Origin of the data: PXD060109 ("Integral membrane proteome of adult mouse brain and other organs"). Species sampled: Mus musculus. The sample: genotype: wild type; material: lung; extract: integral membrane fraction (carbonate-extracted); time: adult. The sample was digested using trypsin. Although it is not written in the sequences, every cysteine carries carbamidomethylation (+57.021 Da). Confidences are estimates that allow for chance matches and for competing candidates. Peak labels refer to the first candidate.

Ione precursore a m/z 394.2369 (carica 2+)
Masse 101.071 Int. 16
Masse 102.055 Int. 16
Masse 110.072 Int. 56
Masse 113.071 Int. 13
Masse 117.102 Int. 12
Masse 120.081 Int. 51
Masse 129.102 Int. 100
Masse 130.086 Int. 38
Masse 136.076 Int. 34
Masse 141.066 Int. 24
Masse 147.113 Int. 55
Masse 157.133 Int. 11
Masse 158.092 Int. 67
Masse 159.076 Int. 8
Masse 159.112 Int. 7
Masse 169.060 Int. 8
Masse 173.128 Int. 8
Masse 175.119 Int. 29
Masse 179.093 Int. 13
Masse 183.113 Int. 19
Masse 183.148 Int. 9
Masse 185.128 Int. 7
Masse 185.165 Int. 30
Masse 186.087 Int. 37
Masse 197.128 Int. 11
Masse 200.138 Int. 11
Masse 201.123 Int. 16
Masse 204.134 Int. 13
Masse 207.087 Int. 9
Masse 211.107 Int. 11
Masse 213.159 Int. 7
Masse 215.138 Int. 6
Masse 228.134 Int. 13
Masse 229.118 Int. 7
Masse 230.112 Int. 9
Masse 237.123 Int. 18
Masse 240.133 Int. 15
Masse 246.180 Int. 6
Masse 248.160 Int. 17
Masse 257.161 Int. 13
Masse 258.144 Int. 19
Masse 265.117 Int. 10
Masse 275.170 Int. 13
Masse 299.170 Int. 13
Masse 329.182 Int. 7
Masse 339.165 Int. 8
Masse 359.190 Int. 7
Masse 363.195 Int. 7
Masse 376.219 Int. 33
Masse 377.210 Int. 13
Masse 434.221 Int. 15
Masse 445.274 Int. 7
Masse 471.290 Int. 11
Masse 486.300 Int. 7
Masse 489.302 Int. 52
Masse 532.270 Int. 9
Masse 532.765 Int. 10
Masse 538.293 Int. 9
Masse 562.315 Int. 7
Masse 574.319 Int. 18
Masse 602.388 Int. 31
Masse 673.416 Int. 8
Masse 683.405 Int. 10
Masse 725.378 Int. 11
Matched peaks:
147.113  y1 +K
275.170  y2 +Q
376.219  y3 +T
489.302  y4 +L
602.388  y5 +I
673.416  y6 +A
186.087  b2 +NA
299.170  b3 +I
129.102  y1-H2O
130.086  y1-NH3
257.161  y2-H2O
258.144  y2-NH3
359.190  y3-NH3
471.290  y4-H2O
169.060  b2-NH3
158.092  a2
101.071  Q immonium
Proposed peptide: NAILTQK (99%)
Mods: none
Backbone bonds with an ion: 6 of 6
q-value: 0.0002
Protein's organism: Mus musculus
Residues whose order the peaks leave open: none